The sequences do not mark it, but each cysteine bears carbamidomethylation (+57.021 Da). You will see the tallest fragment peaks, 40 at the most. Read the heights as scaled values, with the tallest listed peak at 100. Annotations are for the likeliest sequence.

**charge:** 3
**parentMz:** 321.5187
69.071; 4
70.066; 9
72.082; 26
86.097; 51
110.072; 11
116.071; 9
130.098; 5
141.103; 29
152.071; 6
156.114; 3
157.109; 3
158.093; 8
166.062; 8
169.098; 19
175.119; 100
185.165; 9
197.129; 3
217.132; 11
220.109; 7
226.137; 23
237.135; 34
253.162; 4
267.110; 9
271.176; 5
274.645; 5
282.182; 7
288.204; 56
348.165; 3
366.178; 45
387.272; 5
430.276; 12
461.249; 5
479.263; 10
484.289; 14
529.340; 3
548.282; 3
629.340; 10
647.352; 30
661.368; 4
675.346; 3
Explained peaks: y1 175.119 | y2 288.204 | immonium L/I 86.097 | b3 366.178 | b2 237.135 | a6 647.352 | immonium V 72.082 | y4 484.289 | immonium H 110.072 | b4 479.263 | int(HE) 267.110 | y1-17 158.093 | y2-17 271.176 | b4-18 461.249 | y3 387.272 | b6 675.346 | b3-18 348.165 | y1-18 157.109
Potential peptides:
* VHELN[-17.0265]VIR (prob. 0.90)
PTMs: ammonia loss on N5; Elemental formula: C43H71N13O12; Precursor error: -0.3 ppm; Bonds covered: 6 of 7; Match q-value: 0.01; Organism: Sordaria macrospora; Order taken from the database: V1-H2

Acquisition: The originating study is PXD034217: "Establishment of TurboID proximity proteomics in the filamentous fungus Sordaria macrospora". Sampled organism(s): Sordaria macrospora. Experimental condition: material: mycelium; medium: Sordaria Westergaard's medium with 50 nM biotin and 40 mg/L arginine; time: 4 days growth; treatment: biotin boost 10 µM, 30 min; extract: biotin affinity purification (Strep-Tactin). Cleavage enzyme: trypsin. MS instrument: Q Exactive HF. Charge deconvolution was applied to those fragments whose charge was readable.